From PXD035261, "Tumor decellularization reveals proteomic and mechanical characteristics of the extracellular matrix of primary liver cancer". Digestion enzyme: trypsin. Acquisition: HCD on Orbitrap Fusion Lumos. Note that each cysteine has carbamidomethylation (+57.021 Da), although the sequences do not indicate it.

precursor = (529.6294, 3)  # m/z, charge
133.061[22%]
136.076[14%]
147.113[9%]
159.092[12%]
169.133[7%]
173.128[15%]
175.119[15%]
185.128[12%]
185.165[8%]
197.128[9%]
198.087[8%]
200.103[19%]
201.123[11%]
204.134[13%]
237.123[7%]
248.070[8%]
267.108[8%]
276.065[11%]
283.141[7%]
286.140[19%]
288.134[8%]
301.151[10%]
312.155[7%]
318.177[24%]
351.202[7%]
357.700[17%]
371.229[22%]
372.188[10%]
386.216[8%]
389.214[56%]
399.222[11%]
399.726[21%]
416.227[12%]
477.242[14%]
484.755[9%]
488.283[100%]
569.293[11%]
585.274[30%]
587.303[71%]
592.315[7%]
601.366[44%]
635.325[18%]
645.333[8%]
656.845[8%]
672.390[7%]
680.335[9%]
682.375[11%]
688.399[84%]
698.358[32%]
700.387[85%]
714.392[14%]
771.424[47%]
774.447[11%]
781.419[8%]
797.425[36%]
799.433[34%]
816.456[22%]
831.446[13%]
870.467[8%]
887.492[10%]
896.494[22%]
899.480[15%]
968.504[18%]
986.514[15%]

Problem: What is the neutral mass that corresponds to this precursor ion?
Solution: 1585.866 Da. Working: subtract the proton mass 1.00728 from the m/z, then multiply by 3.

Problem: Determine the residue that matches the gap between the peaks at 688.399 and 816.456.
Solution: The distance between the peaks is 128.057, which fits the residue mass of glutamine (Q), 128.059.

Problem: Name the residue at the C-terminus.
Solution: Lysine, i.e. K.

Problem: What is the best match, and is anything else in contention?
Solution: KELSEIAQSIVANGK
Assignment confidence: confident, 99%
Other possibilities: nothing close

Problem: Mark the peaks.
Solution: 147.113 y1 | 173.128 internal LS-CO | 185.128 internal IA | 200.103 internal AQ | 201.123 internal LS | 204.134 y2 | 301.151 y3-NH3 | 318.177 y3 | 371.229 b3 | 372.188 y4-NH3 | 386.216 b7^2+ | 389.214 y4 | 399.726 y8-H2O^2+ | 484.755 b9-H2O^2+ | 488.283 y5 | 569.293 b5-H2O | 587.303 b5 | 601.366 y6 | 672.390 a6 | 682.375 b6-H2O | 688.399 y7 | 700.387 b6 | 771.424 b7 | 799.433 y8-NH3 | 816.456 y8 | 870.467 y9-NH3 | 887.492 y9 | 899.480 b8 | 968.504 b9-H2O | 986.514 b9

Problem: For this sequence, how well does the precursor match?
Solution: Theory gives m/z 529.6298; the error is then -0.7 ppm.

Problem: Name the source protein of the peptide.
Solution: Fructose-bisphosphate aldolase B (ALDOB, P05062), residues 14 to 28.

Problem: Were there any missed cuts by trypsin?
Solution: Uncut after K1; total 1.